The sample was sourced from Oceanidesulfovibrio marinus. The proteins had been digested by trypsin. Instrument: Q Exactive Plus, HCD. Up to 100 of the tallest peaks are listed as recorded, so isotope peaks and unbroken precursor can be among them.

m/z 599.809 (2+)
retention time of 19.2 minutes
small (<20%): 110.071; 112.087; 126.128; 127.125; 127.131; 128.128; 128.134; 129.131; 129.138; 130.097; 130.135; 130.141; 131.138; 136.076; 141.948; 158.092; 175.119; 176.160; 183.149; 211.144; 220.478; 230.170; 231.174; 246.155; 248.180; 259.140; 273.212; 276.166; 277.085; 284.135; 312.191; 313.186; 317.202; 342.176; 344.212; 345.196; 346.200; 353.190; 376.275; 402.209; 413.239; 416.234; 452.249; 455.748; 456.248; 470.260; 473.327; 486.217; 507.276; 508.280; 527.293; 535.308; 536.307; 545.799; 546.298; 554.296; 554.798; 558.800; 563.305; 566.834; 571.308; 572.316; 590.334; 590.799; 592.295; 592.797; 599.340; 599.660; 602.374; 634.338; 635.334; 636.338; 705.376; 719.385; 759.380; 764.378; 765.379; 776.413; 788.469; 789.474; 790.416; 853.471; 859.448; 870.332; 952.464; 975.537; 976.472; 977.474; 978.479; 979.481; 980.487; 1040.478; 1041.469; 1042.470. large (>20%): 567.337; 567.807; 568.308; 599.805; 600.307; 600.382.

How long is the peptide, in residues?
9 amino acid residues.

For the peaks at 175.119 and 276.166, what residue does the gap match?
Taking the difference yields 101.047, in agreement with threonine (T), residue mass 101.048.

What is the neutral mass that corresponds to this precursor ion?
Neutral mass: 1197.603 Da; formula: (m/z − 1.00728) × 2.

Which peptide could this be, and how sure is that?
(+229.16)-DAFAAAM(+15.99)TR
P(correct): 0.99
Other possibilities: none in contention

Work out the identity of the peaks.
112.087 -> immonium R-17 | 126.128 -> reporter | 127.125 -> reporter | 127.131 -> reporter | 128.128 -> reporter | 128.134 -> reporter | 129.131 -> reporter | 129.138 -> reporter | 130.135 -> reporter | 130.141 -> reporter | 131.138 -> reporter | 158.092 -> y1-17 | 175.119 -> y1 | 230.170 -> whole tag | 231.174 -> whole tag M+1 | 259.140 -> y2-17 | 276.166 -> y2 | 317.202 -> a1 | 345.196 -> b1 | 346.200 -> b1 M+1 | 416.234 -> b2 | 535.308 -> a3 | 536.307 -> a3 M+1 | 563.305 -> b3 | 567.807 -> parent-64^2+ | 568.308 -> parent-64^2+ M+1 | 572.316 -> y6-64 | 590.799 -> parent-18^2+ | 599.805 -> parent^2+ | 600.307 -> parent^2+ M+1 | 634.338 -> b4 | 705.376 -> b5 | 719.385 -> y7-64 | 776.413 -> b6 | 790.416 -> y8-64 | 859.448 -> b7-64

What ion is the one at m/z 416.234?
The ion b2 gives the peak at m/z 416.234; it corresponds to the first 2 residues (DA), charge 1+.

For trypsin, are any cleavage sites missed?
It has none.